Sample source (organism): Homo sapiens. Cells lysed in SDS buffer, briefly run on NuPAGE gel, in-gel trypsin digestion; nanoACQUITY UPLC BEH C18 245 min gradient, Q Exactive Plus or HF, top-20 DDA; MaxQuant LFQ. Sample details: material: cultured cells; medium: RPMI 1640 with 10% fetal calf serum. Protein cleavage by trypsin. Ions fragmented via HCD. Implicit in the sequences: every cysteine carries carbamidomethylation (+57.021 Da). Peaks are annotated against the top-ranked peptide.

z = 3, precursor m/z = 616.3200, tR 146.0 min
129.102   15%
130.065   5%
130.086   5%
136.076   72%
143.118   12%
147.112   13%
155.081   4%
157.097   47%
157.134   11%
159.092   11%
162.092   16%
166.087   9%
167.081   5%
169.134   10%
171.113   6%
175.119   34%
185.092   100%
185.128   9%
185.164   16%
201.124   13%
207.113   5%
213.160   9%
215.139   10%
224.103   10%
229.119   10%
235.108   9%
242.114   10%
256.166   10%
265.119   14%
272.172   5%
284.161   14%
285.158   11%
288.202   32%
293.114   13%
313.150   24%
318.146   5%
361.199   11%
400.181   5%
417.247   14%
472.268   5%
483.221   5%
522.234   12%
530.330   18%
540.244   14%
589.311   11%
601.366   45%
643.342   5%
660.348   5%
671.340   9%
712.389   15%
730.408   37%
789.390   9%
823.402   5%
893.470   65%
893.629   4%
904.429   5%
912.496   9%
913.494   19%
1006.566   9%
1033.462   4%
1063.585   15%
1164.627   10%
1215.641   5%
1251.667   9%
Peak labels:
- y1, 175.119
- y2, 288.202
- y3, 417.247
- y4, 530.330
- y5, 601.366
- y6, 730.408
- y7, 893.470
- y8, 1006.566
- y9, 1063.585
- y10, 1164.627
- y11, 1251.667
- b2, 185.092
- b3, 284.161
- y6-H2O, 712.389
- b2-H2O, 167.081
- b10-H2O, 823.402
- a2, 157.097
- a3, 256.166
- AV-CO internal, 143.118
- AL-CO internal, 157.134
- AV internal, 171.113
- AL internal, 185.128
- PSG-H2O internal, 224.103
- PSG internal, 242.114
- YE-CO internal, 265.119
- YE internal, 293.114
- PSGA internal, 313.150
- PSGAS internal, 400.181
- immonium Y, 136.076
Sequence: (+42.01)-AAVPSGASTGIYEALELR
Chance of being right: 99%
Modified residues: acetylation on the N-terminus | Elemental formula: C81H131N21O28 | Calculated monoisotopic mass: 1845.9472 Da | Mass error: -4.9 ppm | Order taken from the database: A1-A2, P4-A7